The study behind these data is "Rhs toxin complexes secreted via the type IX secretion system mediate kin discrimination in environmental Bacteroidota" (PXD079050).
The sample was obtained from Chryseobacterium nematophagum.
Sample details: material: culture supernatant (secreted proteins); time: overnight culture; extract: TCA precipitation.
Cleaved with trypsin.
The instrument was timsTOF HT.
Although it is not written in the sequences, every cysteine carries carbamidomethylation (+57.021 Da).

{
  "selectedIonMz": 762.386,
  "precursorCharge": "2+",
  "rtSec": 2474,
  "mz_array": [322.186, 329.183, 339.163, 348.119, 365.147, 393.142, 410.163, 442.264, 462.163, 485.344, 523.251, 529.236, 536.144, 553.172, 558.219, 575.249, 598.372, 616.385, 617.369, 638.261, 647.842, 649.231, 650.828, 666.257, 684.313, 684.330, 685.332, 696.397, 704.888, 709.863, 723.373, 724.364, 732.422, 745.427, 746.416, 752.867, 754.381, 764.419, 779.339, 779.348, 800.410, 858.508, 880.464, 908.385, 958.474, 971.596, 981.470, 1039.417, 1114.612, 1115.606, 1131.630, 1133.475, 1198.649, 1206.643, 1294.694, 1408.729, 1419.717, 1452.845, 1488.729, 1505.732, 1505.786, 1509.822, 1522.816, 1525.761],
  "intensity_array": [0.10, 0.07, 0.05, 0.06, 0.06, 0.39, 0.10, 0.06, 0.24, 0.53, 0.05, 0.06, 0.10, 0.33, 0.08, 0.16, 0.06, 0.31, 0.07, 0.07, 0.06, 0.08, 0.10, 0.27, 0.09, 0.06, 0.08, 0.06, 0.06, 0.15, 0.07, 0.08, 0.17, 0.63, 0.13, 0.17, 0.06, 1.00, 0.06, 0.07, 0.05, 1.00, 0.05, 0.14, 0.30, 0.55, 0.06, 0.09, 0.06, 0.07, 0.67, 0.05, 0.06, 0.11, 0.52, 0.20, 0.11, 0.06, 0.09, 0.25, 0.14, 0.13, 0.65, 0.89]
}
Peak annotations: {"485.344": "y4", "616.385": "y5", "745.427": "y6", "858.508": "y7", "971.596": "y8", "1131.630": "y9", "1294.694": "y10", "647.842": "y10++", "1408.729": "y11", "393.142": "b3", "553.172": "b4", "666.257": "b5", "779.339": "b6", "908.385": "b7", "1039.417": "b8", "1114.612": "y9-NH3", "536.144": "b4-NH3", "649.231": "b5-NH3", "365.147": "a3", "638.261": "a5", "1115.606": "y9-NH3 isotope"}
Putative IDs: {"DNYCLIEMPIKK": "99%"}
Modified residues: only the fixed ones; Chemical formula: C67H110N16O20S2; Share of listed intensity explained: 49%; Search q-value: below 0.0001; Order not fixed by the main ion series: P9-K12